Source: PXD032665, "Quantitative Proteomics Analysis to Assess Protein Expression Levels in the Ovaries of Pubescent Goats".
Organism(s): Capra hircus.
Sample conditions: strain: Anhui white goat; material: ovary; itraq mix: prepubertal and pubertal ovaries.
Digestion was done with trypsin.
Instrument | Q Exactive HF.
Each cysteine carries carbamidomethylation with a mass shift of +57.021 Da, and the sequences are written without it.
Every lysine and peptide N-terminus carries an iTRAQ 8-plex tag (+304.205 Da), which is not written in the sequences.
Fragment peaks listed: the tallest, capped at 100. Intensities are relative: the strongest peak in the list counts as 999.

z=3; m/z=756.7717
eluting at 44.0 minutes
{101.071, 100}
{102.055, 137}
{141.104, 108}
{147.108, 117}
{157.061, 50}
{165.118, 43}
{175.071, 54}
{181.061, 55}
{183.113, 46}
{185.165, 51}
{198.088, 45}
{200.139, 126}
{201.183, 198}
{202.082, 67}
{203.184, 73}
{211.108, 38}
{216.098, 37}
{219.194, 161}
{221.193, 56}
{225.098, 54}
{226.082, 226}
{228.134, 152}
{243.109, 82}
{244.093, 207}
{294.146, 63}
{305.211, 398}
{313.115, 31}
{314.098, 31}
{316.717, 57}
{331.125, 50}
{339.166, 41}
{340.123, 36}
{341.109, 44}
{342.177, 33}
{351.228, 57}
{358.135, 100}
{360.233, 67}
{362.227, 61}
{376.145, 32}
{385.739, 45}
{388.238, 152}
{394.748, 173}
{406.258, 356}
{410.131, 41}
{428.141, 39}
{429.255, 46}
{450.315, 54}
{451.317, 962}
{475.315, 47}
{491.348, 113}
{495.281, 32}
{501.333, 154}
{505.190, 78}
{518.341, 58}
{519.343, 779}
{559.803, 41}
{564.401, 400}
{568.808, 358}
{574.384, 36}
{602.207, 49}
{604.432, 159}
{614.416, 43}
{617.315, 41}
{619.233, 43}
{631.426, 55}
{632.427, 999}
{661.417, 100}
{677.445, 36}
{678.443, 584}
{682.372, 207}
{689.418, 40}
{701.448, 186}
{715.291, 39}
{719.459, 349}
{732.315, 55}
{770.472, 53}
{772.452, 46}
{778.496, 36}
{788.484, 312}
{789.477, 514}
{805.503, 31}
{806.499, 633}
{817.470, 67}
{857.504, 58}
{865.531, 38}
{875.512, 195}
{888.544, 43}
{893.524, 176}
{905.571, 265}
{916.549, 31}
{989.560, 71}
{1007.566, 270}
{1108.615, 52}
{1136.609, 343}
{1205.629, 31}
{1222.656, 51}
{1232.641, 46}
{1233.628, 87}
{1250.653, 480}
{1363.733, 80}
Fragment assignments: 101.071 -> imm. Q; 102.055 -> imm. E; 157.061 -> int. SS-H2O; 175.071 -> int. SS; 200.139 -> int. NL-CO; 202.082 -> int. SN; 216.098 -> int. NE-CO; 226.082 -> int. NE-H2O; 228.134 -> int. NL; 243.109 -> int. QN; 244.093 -> int. NE; 305.211 -> cleaved tag; 313.115 -> int. SNE-H2O; 331.125 -> int. SNE; 340.123 -> int. NEN-H2O; 342.177 -> int. VQN; 358.135 -> int. NEN; 376.145 -> int. SSSN; 406.258 -> b1+; 451.317 -> y1+; 491.348 -> a2+; 501.333 -> b2-H2O+; 519.343 -> b2+; 564.401 -> y2+; 604.432 -> a3+; 614.416 -> b3-H2O+; 632.427 -> b3+; 661.417 -> y3-NH3+; 678.443 -> y3+; 701.448 -> b4-H2O+; 719.459 -> b4+; 788.484 -> b5-H2O+; 789.477 -> y4-NH3+; 865.531 -> a6+; 875.512 -> b6-H2O+; 888.544 -> y5-NH3+; 893.524 -> b6+; 905.571 -> y5+; 989.560 -> b7-H2O+; 1007.566 -> b7+; 1108.615 -> a8+; 1136.609 -> b8+; 1222.656 -> a9+; 1232.641 -> b9-H2O+; 1233.628 -> b9-NH3+; 1250.653 -> b9+; 1363.733 -> b10+
Interpretation: TLISSSNENLVQNLK, probability 0.99
Modified residues: only the fixed ones; Calculated monoisotopic mass: 2267.2946 Da; Bonds covered: 12 of 14; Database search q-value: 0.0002; Protein's organism: Capra hircus